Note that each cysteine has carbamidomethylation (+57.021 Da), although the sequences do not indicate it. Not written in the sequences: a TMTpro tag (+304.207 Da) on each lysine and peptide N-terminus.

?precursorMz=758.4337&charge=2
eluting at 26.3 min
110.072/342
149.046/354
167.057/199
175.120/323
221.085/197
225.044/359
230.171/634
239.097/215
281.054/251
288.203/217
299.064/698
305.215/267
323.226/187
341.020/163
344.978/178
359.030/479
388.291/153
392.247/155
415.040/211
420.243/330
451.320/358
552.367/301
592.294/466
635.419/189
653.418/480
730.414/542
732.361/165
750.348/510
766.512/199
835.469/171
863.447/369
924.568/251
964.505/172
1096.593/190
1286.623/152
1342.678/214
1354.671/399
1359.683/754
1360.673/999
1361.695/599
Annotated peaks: 451.320: y1, 552.367: y2, 653.418: y3, 766.512: y4, 924.568: y6, 420.243: b1, 592.294: b3, 750.348: b5, 863.447: b6, 964.505: b7, 732.361: b5-H2O, 392.247: a1, 305.215: intact tag
Peptide: DGDGTITTK
Match probability: 99%
Modifications: only the fixed ones; Formula: C52[13C]14H112N12[15N]4O23; Calculated mass: 1514.8437 Da; Explained intensity: 30%; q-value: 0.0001; Residues whose order the peaks leave open: G2-D3, G4-T5

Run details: The sample analysed here came from Mus musculus. Recorded for this sample: material: medial prefrontal cortex. Digestion was done with trypsin. Tandem mass spectra were obtained on Orbitrap Fusion Lumos.